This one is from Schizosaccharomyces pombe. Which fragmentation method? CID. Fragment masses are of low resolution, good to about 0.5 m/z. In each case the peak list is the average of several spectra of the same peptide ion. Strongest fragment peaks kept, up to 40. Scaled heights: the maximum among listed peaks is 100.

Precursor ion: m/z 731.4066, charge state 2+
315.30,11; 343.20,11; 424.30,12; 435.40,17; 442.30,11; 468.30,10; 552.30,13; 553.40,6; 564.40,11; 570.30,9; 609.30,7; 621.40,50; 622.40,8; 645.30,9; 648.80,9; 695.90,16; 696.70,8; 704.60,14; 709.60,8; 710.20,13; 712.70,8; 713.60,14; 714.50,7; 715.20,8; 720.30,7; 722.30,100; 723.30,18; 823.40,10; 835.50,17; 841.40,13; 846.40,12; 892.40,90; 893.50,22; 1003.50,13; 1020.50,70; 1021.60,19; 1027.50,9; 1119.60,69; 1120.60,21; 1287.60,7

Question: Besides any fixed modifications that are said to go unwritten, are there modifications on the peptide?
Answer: None.

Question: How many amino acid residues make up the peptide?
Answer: The peptide is 14 residues long.

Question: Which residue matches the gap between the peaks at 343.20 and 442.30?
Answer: Delta = 99.10; match: valine (V) (residue mass 99.07).

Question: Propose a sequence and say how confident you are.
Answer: TAGIVQGITGEFLR [confident]

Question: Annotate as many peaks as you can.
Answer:
315.30  a4
343.20  b4
424.30  b5-H2O
435.40  y3
442.30  b5
552.30  b6-H2O
564.40  y4
570.30  b6
609.30  b7-H2O
621.40  y5
622.40  y5 isotope
645.30  y12++
823.40  b9-H2O
835.50  y7
841.40  b9
892.40  y8
893.50  y8 isotope
1003.50  y9-NH3
1020.50  y9
1021.60  y9 isotope
1027.50  b11
1119.60  y10
1120.60  y10 isotope
1287.60  b13

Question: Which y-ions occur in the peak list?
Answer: y3, y4, y5, y7, y8, y9, y10 and y12.